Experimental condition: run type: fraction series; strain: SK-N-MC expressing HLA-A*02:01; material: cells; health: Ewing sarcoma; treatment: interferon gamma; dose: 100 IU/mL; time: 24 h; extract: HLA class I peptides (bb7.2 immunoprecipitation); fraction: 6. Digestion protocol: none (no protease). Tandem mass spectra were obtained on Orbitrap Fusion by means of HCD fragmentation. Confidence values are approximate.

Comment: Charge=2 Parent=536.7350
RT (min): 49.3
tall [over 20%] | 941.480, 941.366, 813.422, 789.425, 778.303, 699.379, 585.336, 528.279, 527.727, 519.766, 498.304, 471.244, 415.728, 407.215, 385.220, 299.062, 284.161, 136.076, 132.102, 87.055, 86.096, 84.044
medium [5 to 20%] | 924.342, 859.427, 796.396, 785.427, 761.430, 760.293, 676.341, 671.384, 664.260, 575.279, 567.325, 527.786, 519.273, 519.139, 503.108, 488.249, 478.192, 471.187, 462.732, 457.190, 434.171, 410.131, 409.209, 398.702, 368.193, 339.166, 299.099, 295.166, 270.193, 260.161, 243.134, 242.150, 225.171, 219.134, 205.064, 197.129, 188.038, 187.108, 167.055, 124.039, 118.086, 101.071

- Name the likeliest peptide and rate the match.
  GM(+15.99)QTTENYL
Confidence: very high, 99%

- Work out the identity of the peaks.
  {"immonium E-H2O": 84.044, "immonium L/I": 86.096, "immonium N": 87.055, "immonium Q": 101.071, "y1": 132.102, "immonium Y": 136.076, "b2": 205.064, "y2": 295.166, "y3": 409.209, "b4": 434.171, "precursor-H2O²⁺": 527.727, "b6": 664.260, "b7-H2O": 760.293, "b7": 778.303, "b8-NH3": 924.342, "b8": 941.366}

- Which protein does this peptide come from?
  Cilia- and flagella-associated protein 97 (CFAP97, Q9P2B7), residues 56 to 64.

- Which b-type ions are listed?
  b2, b4, b6, b7 and b8.

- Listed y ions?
  y1, y2 and y3.

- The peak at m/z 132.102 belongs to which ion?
  The peak at m/z 132.102 comes from y1, that is, the last residue (L), charge 1+.